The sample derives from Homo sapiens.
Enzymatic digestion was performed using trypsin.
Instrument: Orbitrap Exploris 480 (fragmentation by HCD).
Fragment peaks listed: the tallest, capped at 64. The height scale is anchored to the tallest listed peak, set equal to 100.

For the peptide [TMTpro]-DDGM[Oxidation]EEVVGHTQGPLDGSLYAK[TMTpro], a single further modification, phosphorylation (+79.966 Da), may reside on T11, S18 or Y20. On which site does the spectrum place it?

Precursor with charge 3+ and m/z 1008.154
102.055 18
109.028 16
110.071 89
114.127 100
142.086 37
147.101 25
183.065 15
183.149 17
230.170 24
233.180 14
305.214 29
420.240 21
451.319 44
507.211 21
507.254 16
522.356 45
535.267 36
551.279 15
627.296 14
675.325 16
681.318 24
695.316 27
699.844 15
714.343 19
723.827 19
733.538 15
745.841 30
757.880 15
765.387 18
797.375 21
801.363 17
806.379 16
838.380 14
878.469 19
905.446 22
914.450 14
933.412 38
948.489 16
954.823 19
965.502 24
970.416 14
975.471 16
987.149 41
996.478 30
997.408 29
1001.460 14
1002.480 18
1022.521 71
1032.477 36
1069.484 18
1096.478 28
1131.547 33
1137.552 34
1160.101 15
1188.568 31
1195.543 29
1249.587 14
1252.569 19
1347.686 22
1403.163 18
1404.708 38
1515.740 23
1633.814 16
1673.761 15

The modified residue is Y20: [TMTpro]-DDGM[Oxidation]EEVVGHTQGPLDGSLY[Phospho]AK[TMTpro]. Localization to Y20 is in line with y3 at 765.387 and y4 at 878.469; localization to S18 is not. The signal assigned to y6 at 1022.521, y7 at 1137.552 and y10 at 1404.708 is compatible with Y20 and not with T11.

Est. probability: 0.99
Fragment ions: 102.06 (imm(E)) | 110.07 (imm(H)) | 305.21 (intact tag) | 420.24 (b1) | 451.32 (y1) | 522.36 (y2) | 535.27 (b2) | 675.33 (b4-CH4SO) | 695.32 (b10^2+) | 745.84 (b11^2+) | 757.88 (y11-H2O^2+) | 765.39 (y3) | 801.36 (b12-NH3^2+) | 838.38 (b13^2+) | 878.47 (y4) | 905.45 (y14-H2O^2+) | 914.45 (y14^2+) | 933.41 (b6-CH4SO) | 965.50 (y5) | 997.41 (b6) | 1002.48 (precursor-NH3^3+) | 1022.52 (y6) | 1032.48 (b7-CH4SO) | 1096.48 (b7) | 1131.55 (b8-CH4SO) | 1137.55 (y7) | 1188.57 (b9-CH4SO) | 1195.54 (b8) | 1252.57 (b9) | 1347.69 (y9) | 1404.71 (y10) | 1515.74 (y11-NH3) | 1633.81 (y12)